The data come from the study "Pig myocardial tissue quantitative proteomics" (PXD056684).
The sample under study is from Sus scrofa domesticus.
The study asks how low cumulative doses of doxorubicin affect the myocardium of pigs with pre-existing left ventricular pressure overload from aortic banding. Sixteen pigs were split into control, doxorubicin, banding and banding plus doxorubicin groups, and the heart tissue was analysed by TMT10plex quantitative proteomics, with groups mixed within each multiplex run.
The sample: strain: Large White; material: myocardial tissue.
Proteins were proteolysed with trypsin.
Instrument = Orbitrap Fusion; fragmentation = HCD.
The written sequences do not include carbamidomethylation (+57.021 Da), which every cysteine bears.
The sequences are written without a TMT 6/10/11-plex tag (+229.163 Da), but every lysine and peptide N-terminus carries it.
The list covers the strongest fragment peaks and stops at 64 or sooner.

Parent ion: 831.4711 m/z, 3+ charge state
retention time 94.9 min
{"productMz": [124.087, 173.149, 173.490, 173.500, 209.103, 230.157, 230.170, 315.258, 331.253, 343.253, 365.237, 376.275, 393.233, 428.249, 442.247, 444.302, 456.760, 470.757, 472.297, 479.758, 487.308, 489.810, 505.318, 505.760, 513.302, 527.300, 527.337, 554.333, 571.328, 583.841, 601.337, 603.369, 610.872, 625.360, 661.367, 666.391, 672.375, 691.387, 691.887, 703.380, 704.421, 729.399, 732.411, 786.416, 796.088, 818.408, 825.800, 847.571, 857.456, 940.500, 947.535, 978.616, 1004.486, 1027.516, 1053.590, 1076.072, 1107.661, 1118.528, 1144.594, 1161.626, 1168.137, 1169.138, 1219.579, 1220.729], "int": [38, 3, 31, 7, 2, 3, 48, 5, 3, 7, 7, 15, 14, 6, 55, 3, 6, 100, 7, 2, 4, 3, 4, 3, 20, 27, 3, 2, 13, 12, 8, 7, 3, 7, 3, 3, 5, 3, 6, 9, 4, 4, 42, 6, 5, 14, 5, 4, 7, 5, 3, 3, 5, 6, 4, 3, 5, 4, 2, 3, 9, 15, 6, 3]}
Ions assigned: 230.170: whole tag, 315.258: a1, 343.253: b1, 376.275: y1, 444.302: a2, 472.297: b2, 489.810: y4++, 554.333: y5++, 601.337: b3, 610.872: y6++, 666.391: y7-NH3++, 672.375: b4, 729.399: b5, 786.416: b6, 825.800: precursor-NH3+++, 847.571: y3, 857.456: b7, 940.500: b8-H2O, 978.616: y4, 1027.516: b9-H2O, 1107.661: y5, 1144.594: b10, 1220.729: y6
Proposed peptide: LEEAGGATSVQIEMNKK
P(correct): 99%
Modifications: only the fixed ones | Theoretical neutral mass: 2491.3925 Da | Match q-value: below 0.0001 | Residues whose order the peaks leave open: T8-V10, N15-K16